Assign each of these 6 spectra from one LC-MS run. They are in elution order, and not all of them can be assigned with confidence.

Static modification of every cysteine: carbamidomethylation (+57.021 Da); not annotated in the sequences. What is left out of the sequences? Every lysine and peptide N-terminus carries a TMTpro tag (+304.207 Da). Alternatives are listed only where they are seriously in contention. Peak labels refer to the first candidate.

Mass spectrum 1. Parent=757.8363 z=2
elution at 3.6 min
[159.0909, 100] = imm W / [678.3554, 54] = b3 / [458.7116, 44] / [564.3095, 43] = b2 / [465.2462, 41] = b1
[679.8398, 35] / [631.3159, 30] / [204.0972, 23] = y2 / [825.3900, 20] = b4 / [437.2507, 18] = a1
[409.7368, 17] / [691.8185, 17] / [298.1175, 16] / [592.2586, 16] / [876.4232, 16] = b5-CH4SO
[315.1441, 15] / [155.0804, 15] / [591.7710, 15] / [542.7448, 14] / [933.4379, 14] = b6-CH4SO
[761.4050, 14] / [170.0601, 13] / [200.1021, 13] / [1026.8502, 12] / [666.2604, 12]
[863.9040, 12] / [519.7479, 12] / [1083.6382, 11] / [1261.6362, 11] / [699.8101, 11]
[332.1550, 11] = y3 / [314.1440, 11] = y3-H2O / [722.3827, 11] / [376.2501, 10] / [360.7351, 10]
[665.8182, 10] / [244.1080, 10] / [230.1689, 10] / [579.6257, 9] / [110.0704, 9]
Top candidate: CVNM[Oxidation]DGWQAN (firm, 99%)
Species: Homo sapiens

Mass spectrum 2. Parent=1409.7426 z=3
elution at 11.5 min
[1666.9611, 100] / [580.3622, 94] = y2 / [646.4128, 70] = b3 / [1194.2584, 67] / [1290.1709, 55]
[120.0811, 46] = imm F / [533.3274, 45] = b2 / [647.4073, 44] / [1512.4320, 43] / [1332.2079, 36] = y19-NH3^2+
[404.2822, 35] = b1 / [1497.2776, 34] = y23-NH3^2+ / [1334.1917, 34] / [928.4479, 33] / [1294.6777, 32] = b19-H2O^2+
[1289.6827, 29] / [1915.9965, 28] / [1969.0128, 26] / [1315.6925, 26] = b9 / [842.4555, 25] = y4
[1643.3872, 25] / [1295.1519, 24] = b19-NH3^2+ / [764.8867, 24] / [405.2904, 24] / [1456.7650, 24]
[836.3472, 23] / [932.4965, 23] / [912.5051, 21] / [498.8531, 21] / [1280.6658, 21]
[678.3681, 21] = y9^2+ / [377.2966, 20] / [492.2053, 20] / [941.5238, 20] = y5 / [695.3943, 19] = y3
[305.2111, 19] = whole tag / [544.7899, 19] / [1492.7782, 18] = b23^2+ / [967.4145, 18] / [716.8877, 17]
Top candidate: VELPSEEQVSGSQGPSEEKPAPLATEVFDEK isolated at M+1 (good, 90%)
Species: Homo sapiens

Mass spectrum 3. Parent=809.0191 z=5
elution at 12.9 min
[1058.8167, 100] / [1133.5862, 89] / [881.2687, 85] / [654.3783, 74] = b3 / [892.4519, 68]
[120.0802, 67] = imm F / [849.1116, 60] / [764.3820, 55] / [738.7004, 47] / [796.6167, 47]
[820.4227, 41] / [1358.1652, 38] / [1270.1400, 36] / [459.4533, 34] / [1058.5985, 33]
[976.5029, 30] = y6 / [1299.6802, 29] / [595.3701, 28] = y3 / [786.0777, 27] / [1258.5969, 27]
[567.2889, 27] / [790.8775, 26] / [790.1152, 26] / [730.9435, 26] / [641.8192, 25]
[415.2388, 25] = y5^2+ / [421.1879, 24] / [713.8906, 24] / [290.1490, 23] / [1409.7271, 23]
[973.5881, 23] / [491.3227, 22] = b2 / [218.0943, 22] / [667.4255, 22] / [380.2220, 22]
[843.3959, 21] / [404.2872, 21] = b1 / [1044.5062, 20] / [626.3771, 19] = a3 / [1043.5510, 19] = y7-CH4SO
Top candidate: VSYPLCFIFSSPVGCKPEQQMM[Oxidation]YAGSK isolated at M+1 (speculative, 30%)

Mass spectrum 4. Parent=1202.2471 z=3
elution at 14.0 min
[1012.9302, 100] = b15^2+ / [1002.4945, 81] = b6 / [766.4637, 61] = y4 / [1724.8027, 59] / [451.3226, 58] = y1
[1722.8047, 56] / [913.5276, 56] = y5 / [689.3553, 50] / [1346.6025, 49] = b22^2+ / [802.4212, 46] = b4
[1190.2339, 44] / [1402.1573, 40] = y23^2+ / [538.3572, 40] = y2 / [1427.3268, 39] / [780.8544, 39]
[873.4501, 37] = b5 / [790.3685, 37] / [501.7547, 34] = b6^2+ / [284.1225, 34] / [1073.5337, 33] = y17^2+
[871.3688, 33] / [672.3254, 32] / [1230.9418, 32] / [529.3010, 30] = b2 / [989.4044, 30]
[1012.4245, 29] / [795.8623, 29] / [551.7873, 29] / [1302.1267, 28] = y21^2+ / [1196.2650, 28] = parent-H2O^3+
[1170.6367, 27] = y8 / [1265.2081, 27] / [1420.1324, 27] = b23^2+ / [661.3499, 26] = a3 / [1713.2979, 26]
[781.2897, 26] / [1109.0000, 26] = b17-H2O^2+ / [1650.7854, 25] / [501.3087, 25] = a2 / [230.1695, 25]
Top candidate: SHCIAEVENDEMPADLPSLAADFVESK plus a sodium ion in place of a proton (+21.982 Da), site not determined (tentative, 40%)

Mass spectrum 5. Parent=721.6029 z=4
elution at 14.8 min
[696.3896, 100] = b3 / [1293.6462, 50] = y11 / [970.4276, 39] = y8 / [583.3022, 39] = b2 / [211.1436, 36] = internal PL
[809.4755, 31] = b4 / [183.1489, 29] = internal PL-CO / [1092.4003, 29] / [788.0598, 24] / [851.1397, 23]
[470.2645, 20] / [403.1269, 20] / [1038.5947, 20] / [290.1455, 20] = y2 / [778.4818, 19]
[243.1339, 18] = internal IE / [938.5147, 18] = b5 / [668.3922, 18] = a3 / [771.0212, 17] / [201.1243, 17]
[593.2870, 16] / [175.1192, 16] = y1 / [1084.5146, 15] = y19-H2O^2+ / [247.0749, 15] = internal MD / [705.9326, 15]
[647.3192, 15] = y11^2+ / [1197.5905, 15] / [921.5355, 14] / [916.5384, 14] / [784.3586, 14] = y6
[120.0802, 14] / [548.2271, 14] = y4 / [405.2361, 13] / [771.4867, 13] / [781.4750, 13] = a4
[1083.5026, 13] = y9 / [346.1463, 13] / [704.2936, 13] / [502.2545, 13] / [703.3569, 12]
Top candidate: DYIIEVMDSSMPLIGEHVEEDR isolated at M+2 (firm, 99%)
Species: Homo sapiens

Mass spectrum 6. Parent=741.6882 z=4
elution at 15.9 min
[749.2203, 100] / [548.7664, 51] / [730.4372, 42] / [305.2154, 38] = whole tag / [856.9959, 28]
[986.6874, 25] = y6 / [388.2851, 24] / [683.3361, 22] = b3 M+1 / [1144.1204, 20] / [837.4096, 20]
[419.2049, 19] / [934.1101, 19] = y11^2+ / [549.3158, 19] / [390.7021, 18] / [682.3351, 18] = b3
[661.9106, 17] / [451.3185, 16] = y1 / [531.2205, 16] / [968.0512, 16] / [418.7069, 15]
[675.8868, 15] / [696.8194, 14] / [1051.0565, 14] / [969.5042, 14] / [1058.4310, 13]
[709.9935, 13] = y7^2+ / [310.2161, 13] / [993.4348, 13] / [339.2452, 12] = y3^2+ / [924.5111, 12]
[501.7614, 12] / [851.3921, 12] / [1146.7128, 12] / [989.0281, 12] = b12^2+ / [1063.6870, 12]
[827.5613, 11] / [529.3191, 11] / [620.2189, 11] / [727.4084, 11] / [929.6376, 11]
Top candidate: FDDPGLM[Oxidation]LMGFKPLVLLK isolated at M+1 (tentative, 55%); else FDDP[Oxidation]GLMLMGFKPLVLLK isolated at M+1 (speculative, 20%)
The doubt is over which residue is modified.

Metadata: The biological material was derived from Homo sapiens. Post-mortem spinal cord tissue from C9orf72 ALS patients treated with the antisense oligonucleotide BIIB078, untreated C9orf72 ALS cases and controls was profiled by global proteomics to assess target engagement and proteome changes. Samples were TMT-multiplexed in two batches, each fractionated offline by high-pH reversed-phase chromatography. Experimental condition: run type: fraction series; material: spinal cord tissue; extract: high-pH reversed-phase peptide fraction; fraction: 60. Cleaved with trypsin. Mass spectrometer Orbitrap Astral, fragmentation HCD.